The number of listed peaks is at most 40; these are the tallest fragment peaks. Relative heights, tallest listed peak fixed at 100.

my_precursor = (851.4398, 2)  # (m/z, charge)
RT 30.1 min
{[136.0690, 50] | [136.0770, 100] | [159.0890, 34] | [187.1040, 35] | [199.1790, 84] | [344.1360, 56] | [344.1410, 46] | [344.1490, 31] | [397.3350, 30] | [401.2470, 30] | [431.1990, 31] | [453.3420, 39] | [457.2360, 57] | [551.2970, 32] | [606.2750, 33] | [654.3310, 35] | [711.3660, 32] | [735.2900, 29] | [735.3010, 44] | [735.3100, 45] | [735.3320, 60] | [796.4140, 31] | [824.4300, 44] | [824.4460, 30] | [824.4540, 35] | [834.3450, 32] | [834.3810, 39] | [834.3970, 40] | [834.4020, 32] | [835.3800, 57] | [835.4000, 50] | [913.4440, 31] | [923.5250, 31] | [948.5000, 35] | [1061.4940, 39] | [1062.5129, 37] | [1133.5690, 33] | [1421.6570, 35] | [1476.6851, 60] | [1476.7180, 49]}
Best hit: IIDDLANLVENTDEK (confidence 0.90)
Modifications: none | Molecular formula: C72H120N18O29 | Calculated monoisotopic mass: 1700.8469 Da | Explained intensity: 20% | Bond coverage: 5 of 14 | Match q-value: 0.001 | Source protein: Syntaxin-8 (STX8, Q9UNK0) | Residues whose order the peaks leave open: I1-D4, L5-A6, N7-L8, N11-K15
Marked peaks: [(199.1790, "a2"), (457.2360, "b4"), (735.3100, "y6"), (834.3810, "y7"), (1061.4940, "y9"), (1062.5129, "y9 iso1"), (606.2750, "y5")]

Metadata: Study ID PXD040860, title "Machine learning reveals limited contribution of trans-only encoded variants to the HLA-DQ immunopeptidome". The sample originates from Homo sapiens. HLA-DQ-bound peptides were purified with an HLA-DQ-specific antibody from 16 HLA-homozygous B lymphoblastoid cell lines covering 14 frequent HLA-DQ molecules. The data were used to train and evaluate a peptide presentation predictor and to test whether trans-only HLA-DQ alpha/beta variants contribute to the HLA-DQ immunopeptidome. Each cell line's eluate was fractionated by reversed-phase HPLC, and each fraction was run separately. Conditions of this sample: run type: fraction series; strain: IHW09075; material: HLA-homozygous B lymphoblastoid cells; medium: RPMI with 15% fetal bovine serum and sodium pyruvate; extract: HLA-DQ-bound peptides (SPVL3 antibody affinity eluate); fraction: RP-HPLC fraction 23. The analysis was done without digesting the sample with a protease. The instrument used was TripleTOF 5600.